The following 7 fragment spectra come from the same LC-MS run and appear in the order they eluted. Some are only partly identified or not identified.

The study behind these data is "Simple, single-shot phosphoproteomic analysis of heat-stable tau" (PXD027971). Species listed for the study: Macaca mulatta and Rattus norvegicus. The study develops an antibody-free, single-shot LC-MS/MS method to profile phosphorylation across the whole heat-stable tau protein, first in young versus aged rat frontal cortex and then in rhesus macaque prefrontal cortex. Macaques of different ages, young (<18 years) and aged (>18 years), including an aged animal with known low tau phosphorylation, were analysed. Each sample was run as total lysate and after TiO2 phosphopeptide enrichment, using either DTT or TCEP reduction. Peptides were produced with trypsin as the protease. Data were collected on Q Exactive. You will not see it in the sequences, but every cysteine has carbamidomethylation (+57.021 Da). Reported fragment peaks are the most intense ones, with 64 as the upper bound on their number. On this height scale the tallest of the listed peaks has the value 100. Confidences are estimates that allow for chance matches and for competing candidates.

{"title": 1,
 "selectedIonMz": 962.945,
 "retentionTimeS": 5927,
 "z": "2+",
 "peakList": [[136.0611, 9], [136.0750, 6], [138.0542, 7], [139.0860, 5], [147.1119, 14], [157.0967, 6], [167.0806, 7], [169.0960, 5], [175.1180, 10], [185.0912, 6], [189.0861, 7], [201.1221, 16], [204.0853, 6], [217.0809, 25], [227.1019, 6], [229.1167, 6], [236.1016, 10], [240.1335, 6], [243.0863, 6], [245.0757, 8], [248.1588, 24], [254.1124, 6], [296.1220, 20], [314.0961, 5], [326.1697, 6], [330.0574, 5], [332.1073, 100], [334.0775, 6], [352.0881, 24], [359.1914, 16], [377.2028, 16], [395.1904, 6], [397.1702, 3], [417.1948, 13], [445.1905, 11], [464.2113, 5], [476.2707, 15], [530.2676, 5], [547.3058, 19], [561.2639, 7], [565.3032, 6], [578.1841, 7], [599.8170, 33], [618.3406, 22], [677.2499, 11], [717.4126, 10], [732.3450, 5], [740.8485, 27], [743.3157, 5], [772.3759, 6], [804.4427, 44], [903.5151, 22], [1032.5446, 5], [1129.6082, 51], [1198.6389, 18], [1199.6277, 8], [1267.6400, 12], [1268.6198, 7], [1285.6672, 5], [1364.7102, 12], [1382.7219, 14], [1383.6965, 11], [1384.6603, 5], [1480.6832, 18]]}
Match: SEDLPS[Phospho]SPQ[Deamidated]VSVAAVETK 90%
Calculated mass: 1923.8714 Da
Backbone bonds with an ion: 14 of 17
Order not fixed by the main ion series: S1-E2, P5-S7
Matched peaks: 147.1119 [y1], 157.0967 [internal-SP-CO], 167.0806 [internal-SP-H2O], 185.0912 [internal-SP], 189.0861 [a2], 201.1221 [internal-DL-CO], 217.0809 [b2], 227.1019 [internal-PQ[Deamidated]], 229.1167 [internal-DL], 245.0757 [internal-ED], 248.1588 [y2], 314.0961 [b3-H2O], 326.1697 [internal-DLP], 332.1073 [b3], 334.0775 [internal-PS[Phospho]S-H2O], 352.0881 [internal-PS[Phospho]S], 359.1914 [y3-H2O], 377.2028 [y3], 417.1948 [a4], 445.1905 [b4], 476.2707 [y4], 547.3058 [y5], 565.3032 [y11(2+)], 578.1841 [internal-PS[Phospho]SPQ[Deamidated]], 599.8170 [y12-H2O(2+)], 618.3406 [y6], 677.2499 [internal-PS[Phospho]SPQ[Deamidated]V], 717.4126 [y7], 732.3450 [y14-NH3(2+)], 740.8485 [y14(2+)], 804.4427 [y8], 903.5151 [y9], 1032.5446 [y10], 1129.6082 [y11], 1198.6389 [y12-H2O], 1199.6277 [y12-NH3], 1285.6672 [y13-H3PO4], 1382.7219 [y14-H3PO4], 1480.6832 [y14]

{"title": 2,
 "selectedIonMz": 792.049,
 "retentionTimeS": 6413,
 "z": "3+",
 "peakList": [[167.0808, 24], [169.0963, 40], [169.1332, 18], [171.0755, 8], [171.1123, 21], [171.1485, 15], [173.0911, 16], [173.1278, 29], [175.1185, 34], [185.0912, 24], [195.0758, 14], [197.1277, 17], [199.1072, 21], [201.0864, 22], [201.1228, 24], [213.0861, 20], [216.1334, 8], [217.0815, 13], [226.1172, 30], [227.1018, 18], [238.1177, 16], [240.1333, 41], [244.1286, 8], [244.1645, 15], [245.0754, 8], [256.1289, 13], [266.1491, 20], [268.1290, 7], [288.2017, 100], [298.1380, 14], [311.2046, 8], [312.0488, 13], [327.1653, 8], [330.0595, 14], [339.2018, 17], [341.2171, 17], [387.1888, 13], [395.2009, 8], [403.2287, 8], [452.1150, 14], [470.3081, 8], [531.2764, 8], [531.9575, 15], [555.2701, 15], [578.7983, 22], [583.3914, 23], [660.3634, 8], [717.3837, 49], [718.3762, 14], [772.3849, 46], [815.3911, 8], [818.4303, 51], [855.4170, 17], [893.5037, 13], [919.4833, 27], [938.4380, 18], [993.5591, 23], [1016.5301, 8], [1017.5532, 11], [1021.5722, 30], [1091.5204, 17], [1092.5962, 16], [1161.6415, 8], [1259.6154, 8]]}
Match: TVIRLPSGS[Phospho]GAAS[Phospho]PTTGSAVDIR at M+1 50% or TVIRLPS[Phospho]GSGAAS[Phospho]PTTGSAVDIR at M+1 50%
Matched peaks under the best match: 173.1278 [a2], 175.1185 [y1], 201.1228 [b2], 288.2017 [y2], 403.2287 [y3], 470.3081 [b4], 578.7983 [y12-H3PO4(2+)], 583.3914 [b5], 660.3634 [y6], 717.3837 [y7], 818.4303 [y8], 919.4833 [y9], 1016.5301 [y10], 1021.5722 [b11-H3PO4], 1259.6154 [b13-H3PO4]

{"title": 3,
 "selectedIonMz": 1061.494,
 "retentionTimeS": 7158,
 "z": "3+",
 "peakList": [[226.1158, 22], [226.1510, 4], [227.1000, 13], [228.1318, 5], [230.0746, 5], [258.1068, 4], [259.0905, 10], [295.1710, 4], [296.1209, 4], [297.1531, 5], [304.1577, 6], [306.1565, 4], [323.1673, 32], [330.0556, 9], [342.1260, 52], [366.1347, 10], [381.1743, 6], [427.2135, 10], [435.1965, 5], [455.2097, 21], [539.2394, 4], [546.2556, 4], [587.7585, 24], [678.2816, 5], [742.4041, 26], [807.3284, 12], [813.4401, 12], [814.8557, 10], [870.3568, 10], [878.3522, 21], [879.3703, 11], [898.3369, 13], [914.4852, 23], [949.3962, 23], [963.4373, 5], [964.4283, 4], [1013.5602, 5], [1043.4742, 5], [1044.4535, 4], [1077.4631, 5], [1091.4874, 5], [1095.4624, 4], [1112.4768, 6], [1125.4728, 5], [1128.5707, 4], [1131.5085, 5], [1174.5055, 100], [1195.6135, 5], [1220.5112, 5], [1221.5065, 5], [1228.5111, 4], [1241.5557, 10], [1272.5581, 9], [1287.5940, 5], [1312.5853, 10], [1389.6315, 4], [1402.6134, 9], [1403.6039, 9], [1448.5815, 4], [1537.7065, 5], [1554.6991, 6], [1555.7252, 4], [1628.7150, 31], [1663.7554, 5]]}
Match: LLSEPNQTENDALEPEDLPQAAEQDEMR 99%
Calculated mass: 3181.4357 Da
Backbone bonds with an ion: 14 of 27
Order not fixed by the main ion series: L1-D11, P15-E16, Q24-D25, M27-R28
Matched peaks: 226.1158 [internal-PQ], 227.1000 [internal-EP], 230.0746 [internal-ND], 258.1068 [internal-EQ], 297.1531 [internal-PQA], 306.1565 [y2], 342.1260 [internal-PED], 427.2135 [internal-LSEP], 435.1965 [y3], 455.2097 [internal-PEDL], 539.2394 [y9(2+)], 587.7585 [y10(2+)], 678.2816 [y5], 807.3284 [y6], 814.8557 [y14(2+)], 870.3568 [y15-H2O(2+)], 878.3522 [y7], 879.3703 [y15(2+)], 949.3962 [y8], 1077.4631 [y9], 1174.5055 [y10], 1241.5557 [b11], 1287.5940 [y11], 1312.5853 [b12], 1402.6134 [y12], 1537.7065 [b14-NH3], 1554.6991 [b14], 1628.7150 [y14]

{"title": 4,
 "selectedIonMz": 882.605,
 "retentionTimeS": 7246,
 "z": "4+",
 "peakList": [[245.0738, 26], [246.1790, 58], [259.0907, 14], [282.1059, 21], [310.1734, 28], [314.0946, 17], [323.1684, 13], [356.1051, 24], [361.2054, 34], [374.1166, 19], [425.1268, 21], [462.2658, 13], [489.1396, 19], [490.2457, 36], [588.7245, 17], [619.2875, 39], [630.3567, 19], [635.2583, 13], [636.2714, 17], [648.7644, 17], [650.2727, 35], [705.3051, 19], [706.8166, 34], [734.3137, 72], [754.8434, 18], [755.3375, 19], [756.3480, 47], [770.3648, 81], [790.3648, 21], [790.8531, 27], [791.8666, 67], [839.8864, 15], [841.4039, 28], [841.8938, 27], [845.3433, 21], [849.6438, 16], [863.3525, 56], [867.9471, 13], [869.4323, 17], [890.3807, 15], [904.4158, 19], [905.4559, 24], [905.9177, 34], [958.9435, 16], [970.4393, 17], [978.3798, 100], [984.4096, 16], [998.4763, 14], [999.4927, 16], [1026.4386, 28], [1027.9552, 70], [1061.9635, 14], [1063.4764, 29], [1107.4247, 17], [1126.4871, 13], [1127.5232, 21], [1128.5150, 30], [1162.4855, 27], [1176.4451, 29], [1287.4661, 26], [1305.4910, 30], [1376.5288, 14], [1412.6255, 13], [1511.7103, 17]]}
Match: CGS[Phospho]GPVHISGQHLVAVEEDAES[Phospho]EDEDEEDVK at M+1 55% or CGSGPVHIS[Phospho]GQHLVAVEEDAES[Phospho]EDEDEEDVK at M+1 30%
Matched peaks under the best match: 246.1790 [y2], 356.1051 [internal-EED-H2O], 361.2054 [y3], 374.1166 [internal-EED], 489.1396 [internal-EDED], 490.2457 [y4], 588.7245 [y10-H3PO4(2+)], 619.2875 [y5], 734.3137 [y6], 755.3375 [b14(2+)], 790.3648 [b8-H3PO4], 790.8531 [b15(2+)], 845.3433 [y7-H2O], 863.3525 [y7], 978.3798 [y8], 1107.4247 [y9], 1176.4451 [y10-H3PO4], 1305.4910 [y11-H3PO4], 1376.5288 [y12-H3PO4]

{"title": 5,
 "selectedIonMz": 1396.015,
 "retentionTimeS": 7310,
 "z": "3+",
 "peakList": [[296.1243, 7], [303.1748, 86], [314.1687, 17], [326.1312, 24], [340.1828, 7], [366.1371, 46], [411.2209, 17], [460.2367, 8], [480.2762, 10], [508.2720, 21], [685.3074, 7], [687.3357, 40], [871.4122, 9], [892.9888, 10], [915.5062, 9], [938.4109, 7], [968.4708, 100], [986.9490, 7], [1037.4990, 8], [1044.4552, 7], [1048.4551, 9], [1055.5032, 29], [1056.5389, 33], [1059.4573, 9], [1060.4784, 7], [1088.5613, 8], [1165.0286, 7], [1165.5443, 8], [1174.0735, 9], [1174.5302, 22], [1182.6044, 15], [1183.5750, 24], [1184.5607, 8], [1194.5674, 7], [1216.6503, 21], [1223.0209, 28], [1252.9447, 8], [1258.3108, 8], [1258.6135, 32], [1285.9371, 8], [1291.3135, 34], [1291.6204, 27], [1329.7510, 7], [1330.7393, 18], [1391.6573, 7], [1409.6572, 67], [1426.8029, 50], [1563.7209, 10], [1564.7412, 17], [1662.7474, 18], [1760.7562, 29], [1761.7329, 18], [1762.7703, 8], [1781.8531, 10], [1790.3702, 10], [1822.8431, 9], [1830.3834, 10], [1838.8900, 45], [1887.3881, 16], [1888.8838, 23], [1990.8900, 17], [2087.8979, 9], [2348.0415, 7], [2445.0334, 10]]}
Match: LEAPPPPNLGSGLGTKPLPPYPTEPSS[Phospho]PEQSPPSPATDQR at M+2 75% or LEAPPPPNLGSGLGTKPLPPYPTEPS[Phospho]SPEQSPPSPATDQR at M+2 10%
Matched peaks under the best match: 303.1748 [y2], 314.1687 [b3], 411.2209 [b4], 480.2762 [a5], 508.2720 [b5], 687.3357 [y6], 871.4122 [y8], 968.4708 [y9], 1037.4990 [y10-H2O], 1044.4552 [y19(2+)], 1055.5032 [y10], 1056.5389 [b11-NH3], 1165.5443 [y11-H2O], 1183.5750 [y11], 1223.0209 [y22(2+)], 1391.6573 [y13-H2O], 1409.6572 [y13], 1662.7474 [y16-H3PO4], 1760.7562 [y16], 1781.8531 [y34-NH3(2+)], 1790.3702 [y34(2+)], 1830.3834 [y35-NH3(2+)], 1838.8900 [y35(2+)], 1887.3881 [y36(2+)], 2087.8979 [y19], 2348.0415 [y21], 2445.0334 [y22]

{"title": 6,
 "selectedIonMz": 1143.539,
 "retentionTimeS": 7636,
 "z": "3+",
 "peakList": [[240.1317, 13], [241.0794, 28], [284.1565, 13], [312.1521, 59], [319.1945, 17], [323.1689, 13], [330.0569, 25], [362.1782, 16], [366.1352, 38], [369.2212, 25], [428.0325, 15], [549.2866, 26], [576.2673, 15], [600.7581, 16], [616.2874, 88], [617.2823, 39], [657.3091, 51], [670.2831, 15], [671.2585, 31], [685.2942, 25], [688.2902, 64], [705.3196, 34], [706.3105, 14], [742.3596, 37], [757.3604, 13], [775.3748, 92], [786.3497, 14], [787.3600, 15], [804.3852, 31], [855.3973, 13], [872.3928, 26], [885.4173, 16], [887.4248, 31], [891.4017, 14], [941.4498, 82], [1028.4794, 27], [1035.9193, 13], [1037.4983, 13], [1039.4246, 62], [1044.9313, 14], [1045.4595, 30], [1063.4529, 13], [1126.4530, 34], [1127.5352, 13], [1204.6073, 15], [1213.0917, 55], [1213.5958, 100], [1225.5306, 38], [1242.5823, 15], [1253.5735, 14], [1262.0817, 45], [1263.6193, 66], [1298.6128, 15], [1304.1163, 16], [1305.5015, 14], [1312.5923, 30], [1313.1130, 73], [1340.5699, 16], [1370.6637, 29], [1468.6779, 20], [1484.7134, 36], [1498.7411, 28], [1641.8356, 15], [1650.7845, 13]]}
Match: VTEFNNVTPLSEEEVASIKDVSPS[Phospho]PETETAK at M+1 90%
Calculated mass: 3426.5967 Da
Backbone bonds with an ion: 11 of 30
Order not fixed by the main ion series: V1-N6, P9-I18, P23-S24, P25-E26, T27-E28, T29-K31
Matched peaks: 284.1565 [internal-VSP], 312.1521 [b3-H2O], 319.1945 [y3], 549.2866 [y5], 688.2902 [b6-NH3], 705.3196 [b6], 757.3604 [y7-H2O], 775.3748 [y7], 787.3600 [b7-NH3], 804.3852 [b7], 887.4248 [b8-H2O], 941.4498 [y9-H3PO4], 1028.4794 [y10-H3PO4], 1039.4246 [y9], 1126.4530 [y10], 1127.5352 [y11-H3PO4], 1213.0917 [y23-H3PO4(2+)], 1213.5958 [y23-H3PO4(2+)+i], 1225.5306 [y11], 1242.5823 [y12-H3PO4], 1253.5735 [y23-NH3(2+)], 1262.0817 [y23(2+)], 1263.6193 [y24-H3PO4(2+)], 1304.1163 [y24-NH3(2+)], 1312.5923 [y24(2+)], 1340.5699 [y12], 1370.6637 [y13-H3PO4], 1468.6779 [y13], 1641.8356 [y16-H3PO4], 1650.7845 [y15-H2O]

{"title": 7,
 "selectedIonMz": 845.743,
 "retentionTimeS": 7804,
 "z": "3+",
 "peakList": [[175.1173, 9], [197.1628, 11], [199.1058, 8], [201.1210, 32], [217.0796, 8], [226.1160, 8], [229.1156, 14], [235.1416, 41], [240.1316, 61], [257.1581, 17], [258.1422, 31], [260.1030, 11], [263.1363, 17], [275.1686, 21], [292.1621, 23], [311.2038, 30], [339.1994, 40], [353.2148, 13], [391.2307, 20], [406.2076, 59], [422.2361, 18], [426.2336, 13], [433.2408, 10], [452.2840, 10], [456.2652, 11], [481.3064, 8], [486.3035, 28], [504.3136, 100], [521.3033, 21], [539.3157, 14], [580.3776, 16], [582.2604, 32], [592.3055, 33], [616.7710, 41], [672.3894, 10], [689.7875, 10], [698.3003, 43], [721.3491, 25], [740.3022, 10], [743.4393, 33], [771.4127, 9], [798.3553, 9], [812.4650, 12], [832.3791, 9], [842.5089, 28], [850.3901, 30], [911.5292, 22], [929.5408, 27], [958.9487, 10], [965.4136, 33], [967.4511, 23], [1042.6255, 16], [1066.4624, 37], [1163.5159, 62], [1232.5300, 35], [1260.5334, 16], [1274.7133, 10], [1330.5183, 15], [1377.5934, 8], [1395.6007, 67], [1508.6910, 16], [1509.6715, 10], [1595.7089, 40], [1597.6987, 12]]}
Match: VYKLPAAVSLY[Phospho]SPTDEQ[Deamidated]SVMQK 90%
Calculated mass: 2534.2016 Da
Backbone bonds with an ion: 15 of 21
Order not fixed by the main ion series: V1-Y2, P5-A7, Y11-S12, S18-V19, Q21-K22
Matched peaks: 199.1058 [internal-PT], 201.1210 [internal-SL], 217.0796 [internal-TD], 235.1416 [a2], 240.1316 [internal-PAA], 257.1581 [y2-H2O], 258.1422 [y2-NH3], 260.1030 [internal-MQ], 263.1363 [b2], 275.1686 [y2], 292.1621 [internal-YK], 339.1994 [internal-PAAV], 353.2148 [internal-LPAA], 391.2307 [b3], 406.2076 [y3], 426.2336 [internal-PAAVS], 456.2652 [b9-H2O(2+)], 486.3035 [b4-H2O], 504.3136 [b4], 539.3157 [internal-PAAVSL], 582.2604 [y10(2+)], 592.3055 [y5], 616.7710 [y11-H2O(2+)], 721.3491 [y6], 743.4393 [b7], 832.3791 [y7-H2O], 842.5089 [b8], 850.3901 [y7], 911.5292 [b9-H2O], 929.5408 [b9], 965.4136 [y8], 1042.6255 [b10], 1066.4624 [y9], 1163.5159 [y10], 1232.5300 [y11-H2O]